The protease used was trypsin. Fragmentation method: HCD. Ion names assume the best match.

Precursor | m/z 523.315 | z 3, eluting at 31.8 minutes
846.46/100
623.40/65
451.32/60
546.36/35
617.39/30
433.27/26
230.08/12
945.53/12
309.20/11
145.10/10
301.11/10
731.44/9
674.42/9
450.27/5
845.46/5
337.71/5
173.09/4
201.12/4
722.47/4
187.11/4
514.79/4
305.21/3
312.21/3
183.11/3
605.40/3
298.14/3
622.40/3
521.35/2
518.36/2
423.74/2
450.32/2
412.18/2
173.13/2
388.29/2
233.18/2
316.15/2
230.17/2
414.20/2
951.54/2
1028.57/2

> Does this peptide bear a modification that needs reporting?
Yes, it bears a TMTpro tag on the N-terminus and a TMTpro tag on K10.

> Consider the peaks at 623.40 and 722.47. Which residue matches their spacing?
A gap of 99.07 fits valine (V), residue mass 99.07.

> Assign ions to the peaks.
145.10 [int TA-CO]; 173.09 [int TA]; 173.13 [int VT-CO]; 183.11 [int VT-H2O]; 201.12 [int VT]; 230.08 [int GGD]; 298.14 [int DVT-H2O]; 301.11 [int AGGD]; 305.21 [intact tag]; 312.21 [y3++]; 316.15 [int DVT]; 433.27 [b1]; 451.32 [y1]; 518.36 [a2]; 546.36 [b2]; 605.40 [y3-H2O]; 617.39 [b3]; 623.40 [y3]; 674.42 [b4]; 722.47 [y4]; 731.44 [b5]; 846.46 [b6]; 945.53 [b7]; 951.54 [y7]; 1028.57 [b8-H2O]

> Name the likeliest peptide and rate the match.
(tmtpro)-QIAGGDVTAK(tmtpro)
Probability: 0.99

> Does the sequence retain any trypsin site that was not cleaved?
No missed sites.

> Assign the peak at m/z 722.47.
mz=722.47; ion=y4; description=the last 4 residues (VTAK), charge 1+

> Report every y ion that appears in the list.
y1, y3, y4 and y7.

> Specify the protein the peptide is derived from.
Integrator complex subunit 3 (Ints3, Q7TPD0), residues 169 to 178.